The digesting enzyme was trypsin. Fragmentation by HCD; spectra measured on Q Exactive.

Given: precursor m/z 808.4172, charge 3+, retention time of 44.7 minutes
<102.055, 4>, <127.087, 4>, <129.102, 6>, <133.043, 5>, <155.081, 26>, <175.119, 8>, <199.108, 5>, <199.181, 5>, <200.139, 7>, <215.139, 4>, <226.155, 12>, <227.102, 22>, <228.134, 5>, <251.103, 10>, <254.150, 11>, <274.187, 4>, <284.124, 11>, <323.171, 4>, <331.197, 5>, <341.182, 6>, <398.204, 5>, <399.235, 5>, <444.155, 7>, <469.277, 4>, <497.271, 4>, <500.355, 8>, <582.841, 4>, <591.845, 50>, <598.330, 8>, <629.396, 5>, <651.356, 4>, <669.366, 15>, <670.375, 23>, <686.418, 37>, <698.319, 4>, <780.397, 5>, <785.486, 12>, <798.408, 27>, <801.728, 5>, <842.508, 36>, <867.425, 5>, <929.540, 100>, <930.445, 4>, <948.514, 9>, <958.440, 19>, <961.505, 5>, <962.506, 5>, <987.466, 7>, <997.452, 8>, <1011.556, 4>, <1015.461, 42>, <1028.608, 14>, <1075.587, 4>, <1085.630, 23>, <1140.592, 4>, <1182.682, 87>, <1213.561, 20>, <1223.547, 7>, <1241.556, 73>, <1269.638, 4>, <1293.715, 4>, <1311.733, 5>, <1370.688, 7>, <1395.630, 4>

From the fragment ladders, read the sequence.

Precursor: m/z 808.4172; charge: 3+; neutral mass: 2422.230 Da.

y series, C-terminal end first, starting from the mass of water plus a proton (19.018):
y1 175.119: +156.101 = R
y2 274.187: +99.068 = V
y4 500.355: +226.168 = a gap consistent with L/I + L/I
y5 629.396: +129.041 = E
y6 686.418: +57.022 = G
y7 785.486: +99.068 = V
y8 842.508: +57.022 = G
y9 929.540: +87.032 = S
y10 1028.608: +99.068 = V
y11 1085.630: +57.022 = G
y12 1182.682: +97.052 = P
y13 1311.733: +129.051 = E
Gap from the last y ion to MH+: 1111.50 = a gap of unknown composition

The b ladder begins at 1.007 (a proton) and is read from the N-terminus:
b(n) 399.235: +398.228 = a gap of unknown composition
b(n) 598.330: +199.095 = perhaps A + Q (order unknown)
b(n) 669.366: +71.036 = A
b(n) 798.408: +129.042 = E
b(n) 958.440: +160.032 = C(+57.02)
b(n) 1015.461: +57.021 = G
b(n) 1241.556: +226.095 = perhaps E + P (order unknown)
b(n) 1395.630: +154.074 = perhaps G + P (order unknown)

Between the cleavages of b 1015.461 and y 1311.733, by the precursor mass: 97.05 = P

Reading, N- to C-terminus: {398.228}{199.095}AEC(cam)GPEPGVSGVGE{226.168}VR (unresolved stretches are given as masses).

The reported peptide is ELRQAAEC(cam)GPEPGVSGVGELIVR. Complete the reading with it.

- ELR: calculated 398.228, observed 398.228
- QA: calculated 199.096, observed 199.095
- LI: calculated 226.168, observed 226.168
Peptide mass: 2422.227 Da (calculated).

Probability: 99%
Peak annotations:
y9	929.540
y12	1182.682
b11	1241.556
y12²⁺	591.845
b9	1015.461
y6	686.418
y8	842.508
b7	798.408
GP internal	155.081
y11	1085.630
PE internal	227.102
a11	1213.561
b8	958.440
b6	669.366
y10	1028.608
y7	785.486
PGV internal	254.150
GPE internal	284.124
b9-H2O	997.452
b5	598.330
y1	175.119
y4	500.355
b11-H2O	1223.547
a9	987.466
EC(cam)GP internal	444.155
PGVS internal	341.182
PE-CO internal	199.108
PGVSG internal	398.204
imm(C(cam))	133.043
y5	629.396
y13	1311.733
b7-H2O	780.397
b3	399.235
a1	102.055
PGVSGV internal	497.271
GP-CO internal	127.087
b13	1395.630
y13-H2O	1293.715
y12-H2O²⁺	582.841
y2	274.187
b6-H2O	651.356
b13²⁺	698.319
a2	215.139
a8	930.445